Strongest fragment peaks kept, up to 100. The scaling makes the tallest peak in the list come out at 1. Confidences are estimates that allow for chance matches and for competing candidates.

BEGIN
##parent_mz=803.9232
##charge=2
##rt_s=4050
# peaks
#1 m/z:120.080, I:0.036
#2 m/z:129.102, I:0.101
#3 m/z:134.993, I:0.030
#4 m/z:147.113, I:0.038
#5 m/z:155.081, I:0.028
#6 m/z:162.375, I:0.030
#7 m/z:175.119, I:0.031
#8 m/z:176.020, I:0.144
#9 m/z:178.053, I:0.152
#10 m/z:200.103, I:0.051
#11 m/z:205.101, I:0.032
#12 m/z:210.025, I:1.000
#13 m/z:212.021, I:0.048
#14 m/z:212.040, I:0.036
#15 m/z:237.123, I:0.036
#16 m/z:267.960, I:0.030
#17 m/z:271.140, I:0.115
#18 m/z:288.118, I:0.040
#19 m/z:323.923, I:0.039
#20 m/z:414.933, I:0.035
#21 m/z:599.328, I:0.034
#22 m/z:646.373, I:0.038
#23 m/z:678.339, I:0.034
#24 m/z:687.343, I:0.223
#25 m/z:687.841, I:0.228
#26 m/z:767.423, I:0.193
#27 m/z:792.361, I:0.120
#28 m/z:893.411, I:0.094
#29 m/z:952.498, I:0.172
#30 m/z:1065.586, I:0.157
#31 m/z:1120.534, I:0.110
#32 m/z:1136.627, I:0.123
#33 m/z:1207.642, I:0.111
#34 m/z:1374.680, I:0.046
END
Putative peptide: EAAQAALGQPAHIMAK
Confidence in the match: 90%
Calculated monoisotopic mass: 1605.8297 Da
Error: +1.3 ppm
Intensity explained: 28%
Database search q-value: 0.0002
Protein: Polyphosphate kinase (ppk, P0DP44)
Protein positions: 521-536
Measured neutral mass: 1605.832 Da
Assigned peaks: [(147.11, "y1"), (599.33, "y5"), (767.42, "y7"), (952.50, "y9"), (1065.59, "y10"), (1136.63, "y11"), (1207.64, "y12"), (129.10, "y1-H2O"), (271.14, "internal AAQ")]

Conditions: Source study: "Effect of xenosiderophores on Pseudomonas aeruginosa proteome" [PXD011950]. Sample species: Pseudomonas aeruginosa PAO1. Sample conditions: strain: PAO1; material: cell lysate; medium: iron-starvation medium. Peptides were generated by digestion with trypsin. Acquired on Q Exactive.